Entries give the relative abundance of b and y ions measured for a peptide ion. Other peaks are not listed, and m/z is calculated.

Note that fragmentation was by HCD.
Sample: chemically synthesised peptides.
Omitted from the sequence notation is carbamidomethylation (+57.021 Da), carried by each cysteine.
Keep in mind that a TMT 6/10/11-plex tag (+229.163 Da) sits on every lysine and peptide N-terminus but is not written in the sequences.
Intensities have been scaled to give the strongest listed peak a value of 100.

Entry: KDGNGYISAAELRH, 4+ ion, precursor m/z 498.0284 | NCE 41
156.077 : 39.99 = y1
294.218 : 1.00 = b1^2
312.178 : 2.00 = y2
313.174 : 3.00 = y5^2
348.693 : 1.00 = y6^2
351.731 : 16.00 = b2^2
380.242 : 9.00 = b3^2
392.209 : 2.00 = y7^2
425.262 : 16.00 = y3
437.263 : 28.00 = b4^2
465.774 : 100.00 = b5^2
547.306 : 54.00 = b6^2
554.305 : 11.00 = y4
587.428 : 1.00 = b1
603.848 : 9.00 = b7^2
625.342 : 15.00 = y5
647.364 : 10.00 = b8^2
696.379 : 8.00 = y6
783.411 : 18.99 = y7
896.495 : 2.00 = y8
930.541 : 2.00 = b5
1093.604 : 1.00 = b6

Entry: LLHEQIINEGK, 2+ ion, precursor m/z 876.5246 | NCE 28
343.254 : 73.00 = b1
376.276 : 17.00 = y1
433.297 : 66.02 = y2
456.338 : 100.00 = b2
562.340 : 20.00 = y3
593.397 : 52.00 = b3
648.859 : 28.00 = y9^2
676.383 : 64.99 = y4
705.401 : 29.00 = y10^2
722.440 : 52.98 = b4
789.467 : 56.98 = y5
850.498 : 37.99 = b5
902.551 : 37.01 = y6
963.582 : 49.00 = b6
1030.609 : 47.00 = y7
1076.667 : 27.00 = b7
1159.652 : 43.99 = y8
1190.709 : 10.00 = b8
1296.711 : 66.99 = y9
1319.752 : 29.00 = b9
1409.795 : 30.00 = y10

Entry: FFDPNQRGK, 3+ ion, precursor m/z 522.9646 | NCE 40
295.203 : 1.00 = y3^2
359.232 : 3.00 = y4^2
376.276 : 4.00 = y1
377.239 : 15.00 = b1
416.254 : 2.00 = y5^2
433.297 : 21.00 = y2
464.780 : 100.00 = y6^2
524.307 : 10.00 = b2
595.828 : 1.00 = y8^2
639.334 : 58.01 = b3
736.387 : 1.00 = b4
850.430 : 2.00 = b5
928.553 : 2.00 = y6

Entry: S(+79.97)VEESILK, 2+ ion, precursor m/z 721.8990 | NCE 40
376.276 : 100.00 = y1
397.169 : 25.00 = b1
489.360 : 62.99 = y2
602.444 : 18.01 = y3
625.280 : 5.00 = b3
689.476 : 28.00 = y4
754.322 : 5.00 = b4
818.518 : 16.00 = y5
947.561 : 13.00 = y6
1046.630 : 6.00 = y7

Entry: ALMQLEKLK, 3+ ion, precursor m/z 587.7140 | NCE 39
301.207 : 100.00 = b1
376.276 : 68.02 = y1
414.291 : 83.01 = b2
423.812 : 33.01 = y3^2
488.334 : 12.00 = y4^2
489.360 : 46.00 = y2
544.876 : 16.00 = y5^2
545.332 : 56.01 = b3
608.905 : 18.01 = y6^2
636.891 : 28.00 = b7^2
673.390 : 64.01 = b4
674.425 : 46.00 = y7^2
693.433 : 20.00 = b8^2
730.967 : 30.00 = y8^2
786.474 : 29.00 = b5
846.618 : 20.00 = y3
915.517 : 42.99 = b6
975.660 : 21.00 = y4
1088.744 : 20.00 = y5
1216.803 : 11.00 = y6
1347.843 : 6.00 = y7

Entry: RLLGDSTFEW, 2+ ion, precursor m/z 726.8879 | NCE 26
205.097 : 14.00 = y1
334.140 : 4.00 = y2
386.271 : 3.00 = b1
392.748 : 41.99 = b5^2
436.264 : 2.00 = b6^2
481.208 : 2.00 = y3
486.787 : 7.00 = b7^2
499.355 : 2.00 = b2
560.322 : 18.01 = b8^2
612.439 : 3.00 = b3
624.843 : 100.00 = b9^2
669.288 : 3.00 = y5
784.488 : 14.00 = b5
871.520 : 1.00 = b6
972.568 : 5.00 = b7
1119.636 : 9.00 = b8
1248.679 : 12.00 = b9

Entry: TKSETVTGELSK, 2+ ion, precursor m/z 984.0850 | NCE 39
331.218 : 28.00 = b1
376.276 : 100.00 = y1
463.308 : 87.99 = y2
552.837 : 6.00 = b6^2
576.392 : 62.01 = y3
631.871 : 11.00 = b8^2
688.476 : 49.00 = b2
696.393 : 31.01 = b9^2
705.434 : 12.00 = y4
752.935 : 7.00 = b10^2
762.456 : 40.99 = y5
775.508 : 18.01 = b3
818.980 : 21.00 = y11^2
863.504 : 50.00 = y6
904.550 : 48.00 = b4
962.572 : 38.99 = y7
1005.598 : 48.00 = b5
1063.620 : 23.00 = y8
1104.667 : 30.00 = b6
1192.662 : 10.00 = y9
1205.714 : 16.00 = b7
1262.736 : 12.00 = b8
1279.694 : 18.01 = y10
1391.778 : 30.00 = b9
1504.862 : 10.00 = b10
1591.894 : 10.00 = b11

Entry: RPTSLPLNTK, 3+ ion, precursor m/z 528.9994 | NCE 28
392.748 : 50.00 = b5^2
401.255 : 100.00 = y5^2
441.274 : 50.00 = b6^2
497.816 : 100.00 = b7^2
554.837 : 50.00 = b8^2
591.366 : 100.00 = y3

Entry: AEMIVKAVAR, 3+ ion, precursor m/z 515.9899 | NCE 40
175.119 : 100.00 = y1
246.156 : 10.42 = y2
301.207 : 22.91 = b1
345.224 : 6.25 = y3
387.263 : 6.25 = y5^2
416.262 : 16.66 = y4
430.250 : 43.75 = b2
436.798 : 12.50 = y6^2
493.340 : 8.33 = y7^2
558.860 : 31.25 = y8^2
561.290 : 66.65 = b3
565.854 : 83.35 = b6^2
601.373 : 93.75 = b7^2
623.381 : 27.08 = y9^2
650.907 : 45.83 = b8^2
674.374 : 41.67 = b4
686.425 : 43.75 = b9^2
773.443 : 12.50 = b5
872.588 : 10.42 = y6
985.672 : 8.33 = y7
1116.712 : 4.17 = y8

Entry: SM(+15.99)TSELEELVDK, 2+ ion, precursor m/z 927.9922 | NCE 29
317.202 : 8.00 = b1
376.276 : 100.00 = y1
464.238 : 7.00 = b2
491.303 : 23.00 = y2
565.285 : 6.00 = b3
590.371 : 13.00 = y3
652.317 : 3.00 = b4
703.455 : 13.00 = y4
781.360 : 9.00 = b5
832.498 : 12.00 = y5
894.444 : 7.00 = b6
961.540 : 11.00 = y6
1023.487 : 8.00 = b7
1074.624 : 10.00 = y7
1152.529 : 8.00 = b8
1203.667 : 4.00 = y8
1265.613 : 6.00 = b9
1290.699 : 10.00 = y9
1364.682 : 6.00 = b10
1391.747 : 5.00 = y10
1479.709 : 18.99 = b11
1538.782 : 2.00 = y11

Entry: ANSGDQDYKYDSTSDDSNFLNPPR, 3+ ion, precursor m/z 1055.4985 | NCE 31
175.119 : 5.00 = y1
301.207 : 15.00 = b1
369.224 : 37.99 = y3
415.250 : 10.00 = b2
483.267 : 9.00 = y4
596.352 : 4.00 = y5
674.331 : 46.00 = b5
719.372 : 25.00 = b9^2
800.904 : 12.00 = b10^2
802.389 : 6.00 = b6
858.417 : 100.00 = b11^2
901.934 : 5.00 = b12^2
917.416 : 54.00 = b7
944.495 : 48.00 = y8
952.457 : 8.00 = b13^2
1043.008 : 9.00 = y16^2
1053.487 : 37.99 = b15^2
1059.522 : 34.01 = y9
1111.000 : 50.00 = b16^2
1124.540 : 68.99 = y17^2
1182.053 : 6.00 = y18^2
1211.538 : 7.00 = b18^2
1246.082 : 25.00 = y19^2
1261.581 : 8.00 = y11
1285.072 : 12.00 = b19^2
1332.107 : 5.00 = y21^2
1341.614 : 6.00 = b20^2
1362.628 : 6.00 = y12
1398.635 : 27.00 = b21^2
1432.644 : 6.00 = y23^2
1449.661 : 40.99 = y13
1495.688 : 6.00 = b23^2
1564.687 : 12.00 = y14

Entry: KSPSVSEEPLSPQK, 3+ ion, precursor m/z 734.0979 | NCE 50
294.218 : 14.00 = b1^2
301.197 : 12.00 = y3^2
337.734 : 28.00 = b2^2
376.276 : 100.00 = y1
386.260 : 5.00 = b3^2
429.776 : 83.98 = b4^2
479.310 : 32.01 = b5^2
504.334 : 50.00 = y2
522.826 : 36.01 = b6^2
587.348 : 16.00 = b7^2
587.428 : 47.00 = b1
601.387 : 81.01 = y3
651.869 : 8.00 = b8^2
674.460 : 24.00 = b2
688.419 : 33.01 = y4
771.513 : 6.00 = b3
801.503 : 8.00 = y5
858.545 : 16.00 = b4
898.556 : 5.00 = y6
957.613 : 7.00 = b5
1044.645 : 6.00 = b6
1173.688 : 5.00 = b7
1302.731 : 2.00 = b8

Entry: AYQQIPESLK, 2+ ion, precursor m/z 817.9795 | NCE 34
301.207 : 31.01 = b1
376.276 : 30.00 = y1
464.271 : 22.00 = b2
489.360 : 8.00 = y2
576.392 : 20.00 = y3
592.329 : 26.00 = b3
705.434 : 4.00 = y4
720.388 : 64.01 = b4
802.487 : 100.00 = y5
833.472 : 41.99 = b5
915.571 : 10.00 = y6
1043.630 : 4.00 = y7
1059.567 : 3.00 = b7
1146.599 : 2.00 = b8
1171.688 : 3.00 = y8
1259.683 : 1.00 = b9
1334.752 : 2.00 = y9